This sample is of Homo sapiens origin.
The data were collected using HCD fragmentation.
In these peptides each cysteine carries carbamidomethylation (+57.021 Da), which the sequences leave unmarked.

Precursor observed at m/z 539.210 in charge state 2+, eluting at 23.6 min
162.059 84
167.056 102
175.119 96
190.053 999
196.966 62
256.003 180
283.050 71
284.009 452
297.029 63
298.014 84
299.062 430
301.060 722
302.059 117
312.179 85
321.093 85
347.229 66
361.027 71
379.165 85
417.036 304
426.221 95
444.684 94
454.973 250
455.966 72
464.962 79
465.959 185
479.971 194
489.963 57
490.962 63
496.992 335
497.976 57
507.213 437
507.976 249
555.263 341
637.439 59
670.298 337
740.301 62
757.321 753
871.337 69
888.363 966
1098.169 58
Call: [+42.0106]-M[+15.9949]MSDENHR
Assignment confidence: 0.99
Chemical formula: C40H64N14O17S2; Calculated mass: 1076.4015 Da; Intensity explained: 51%; Source protein: DDB1- and CUL4-associated factor 15 (DCAF15, Q66K64); Organism: Homo sapiens; Measured neutral mass: 1076.405 Da
What each peak is:
162.059 a1
175.119 y1
190.053 b1
312.179 y2
321.093 b2
379.165 y6 2+
426.221 y3
444.684 y7 2+
507.213 parent-CH4SO 2+
555.263 y4
670.298 y5
740.301 y6-NH3
757.321 y6
871.337 y7-NH3
888.363 y7